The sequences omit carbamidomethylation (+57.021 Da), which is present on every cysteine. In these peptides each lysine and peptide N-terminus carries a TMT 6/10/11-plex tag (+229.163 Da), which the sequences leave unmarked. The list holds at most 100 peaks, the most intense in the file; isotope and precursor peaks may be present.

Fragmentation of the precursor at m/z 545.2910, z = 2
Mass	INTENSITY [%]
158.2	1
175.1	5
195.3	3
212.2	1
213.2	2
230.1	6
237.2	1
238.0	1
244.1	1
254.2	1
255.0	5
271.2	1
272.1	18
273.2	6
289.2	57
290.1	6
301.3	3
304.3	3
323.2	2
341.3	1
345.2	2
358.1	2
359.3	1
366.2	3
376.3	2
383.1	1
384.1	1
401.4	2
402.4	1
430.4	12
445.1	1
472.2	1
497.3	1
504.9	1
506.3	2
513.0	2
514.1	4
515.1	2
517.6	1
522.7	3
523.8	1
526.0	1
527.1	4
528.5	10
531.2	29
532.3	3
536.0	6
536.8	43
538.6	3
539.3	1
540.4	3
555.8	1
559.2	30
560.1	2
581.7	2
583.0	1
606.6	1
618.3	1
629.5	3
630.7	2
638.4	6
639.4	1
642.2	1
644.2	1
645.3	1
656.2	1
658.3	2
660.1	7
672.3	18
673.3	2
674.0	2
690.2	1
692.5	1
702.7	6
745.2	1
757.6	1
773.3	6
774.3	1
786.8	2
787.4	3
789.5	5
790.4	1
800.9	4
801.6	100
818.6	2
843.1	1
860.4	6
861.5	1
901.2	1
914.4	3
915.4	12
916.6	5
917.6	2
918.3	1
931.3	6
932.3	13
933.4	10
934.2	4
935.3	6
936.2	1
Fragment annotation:
y1 175.1
y2 289.2
y6 789.5
b1 301.3
b2 430.4
b3 559.2
b4 672.3
b5 801.6
b6 915.4
y2-NH3 272.1
y4 or a3 531.2
b3 M+1 560.1
b4 M+1 673.3
y6 M+1 790.4
b6 M+1 916.6
Best hit: AEEIENR
Probability: 0.98
Modifications: only the fixed ones
Formula: C42[13C]4H77N12[15N]O17
Monoisotopic mass: 1088.5665 Da
Precursor error: +0.9 ppm
Cleavages seen: 6 of 6
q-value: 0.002
Order not shown by the fragments: none

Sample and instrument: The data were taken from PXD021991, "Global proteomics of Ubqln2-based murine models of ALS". The study's record names Homo sapiens and Mus musculus. Recorded for this sample: material: hippocampus; tmt channels: Ubqln2 knockout and wild type littermates mixed; method: TMT10-plex SPS-MS3, Orbitrap Fusion; fraction: 4. Protease used: trypsin. The fragments were produced by CID. Low-resolution MS/MS; allow 0.5 m/z on fragment masses.